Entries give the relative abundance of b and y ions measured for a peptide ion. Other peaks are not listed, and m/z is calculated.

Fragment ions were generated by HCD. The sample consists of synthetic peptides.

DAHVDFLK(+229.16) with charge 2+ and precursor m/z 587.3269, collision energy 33
324.1302 | 959 = b3
376.2757 | 330 = y1
423.1987 | 170 = b4
489.3598 | 240 = y2
494.2949 | 310 = y6²⁺
529.8134 | 30 = y7²⁺
538.2256 | 130 = b5
636.4282 | 410 = y3
685.2940 | 50 = b6
751.4551 | 999 = y4
798.3781 | 20 = b7
850.5236 | 569 = y5
987.5825 | 10 = y6

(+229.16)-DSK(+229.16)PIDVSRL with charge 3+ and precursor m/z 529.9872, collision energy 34
132.1019 | 20 = y1
288.2030 | 10 = y2
345.1971 | 120 = b1
395.2472 | 210 = b3²⁺
400.2372 | 10 = y7²⁺
432.2292 | 20 = b2
474.3035 | 350 = y4
500.3156 | 80 = b5²⁺
557.8290 | 999 = b6²⁺
578.8662 | 20 = y8²⁺
589.3304 | 30 = y5
607.3633 | 150 = b7²⁺
622.3822 | 220 = y9²⁺
650.8793 | 110 = b8²⁺
702.4145 | 20 = y6
799.4672 | 70 = y7

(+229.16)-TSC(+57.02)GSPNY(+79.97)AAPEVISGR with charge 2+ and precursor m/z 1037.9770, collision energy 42
175.1190 | 659 = y1
232.1404 | 330 = y2
319.1725 | 549 = y3
331.2179 | 729 = b1
418.2499 | 430 = b2
432.2565 | 410 = y4
531.3250 | 679 = y5
578.2806 | 360 = b3
635.3020 | 450 = b4
660.3675 | 60 = y6
722.3340 | 999 = b5
757.4203 | 859 = y7
828.4574 | 290 = y8
899.4945 | 240 = y9
933.4297 | 400 = b7
1142.5242 | 70 = y10
1176.4594 | 100 = b8
1247.4965 | 110 = b9
1318.5337 | 140 = b10
1353.6199 | 170 = y12